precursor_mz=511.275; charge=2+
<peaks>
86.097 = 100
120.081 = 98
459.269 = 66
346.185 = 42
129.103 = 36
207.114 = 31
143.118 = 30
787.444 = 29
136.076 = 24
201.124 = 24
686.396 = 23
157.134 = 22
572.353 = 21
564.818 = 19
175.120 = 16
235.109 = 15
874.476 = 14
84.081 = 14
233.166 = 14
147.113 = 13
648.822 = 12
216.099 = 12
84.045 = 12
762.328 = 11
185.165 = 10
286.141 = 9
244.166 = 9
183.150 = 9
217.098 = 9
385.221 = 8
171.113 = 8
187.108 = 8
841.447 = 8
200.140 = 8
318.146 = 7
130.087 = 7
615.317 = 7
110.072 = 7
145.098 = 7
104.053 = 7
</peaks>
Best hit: FSTNILGNR (99%)
Chemical formula: C44H72N14O14; Monoisotopic mass: 1020.5352 Da; Intensity explained: 64%; Backbone bonds with an ion: 7 of 8; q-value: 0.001; Neutral mass: 1020.535 Da
Fragment assignments: Imm-L/I (86.10) | Imm-F (120.08) | LG-CO internal (143.12) | LG internal (171.11) | y1 (175.12) | a2 (207.11) | TN internal (216.10) | b2-H2O (217.10) | b2 (235.11) | b3-H2O (318.15) | y3 (346.19) | y7-H2O²⁺ (385.22) | y4 (459.27) | y5 (572.35) | y6 (686.40) | y7 (787.44) | y8 (874.48)

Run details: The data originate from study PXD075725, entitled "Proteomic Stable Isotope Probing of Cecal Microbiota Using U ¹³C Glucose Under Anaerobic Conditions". Proteomic stable isotope probing was used to identify active members of mouse cecal microbiota that assimilate carbon from glucose. Cecal microbiota were incubated anaerobically in deoxygenated M9 medium with 100% U-13C glucose, and proteins were analysed by metaproteomics to measure 13C incorporation. Conditions of this sample: organism: mouse cecal microbiota; treatment: 100% U-13C glucose labelling; medium: deoxygenated M9 medium with 0.3 g/L sodium thioglycolate; setting: anaerobic incubation. The protein sample was treated with trypsin for digestion. Acquisition: HCD on Orbitrap Fusion Lumos.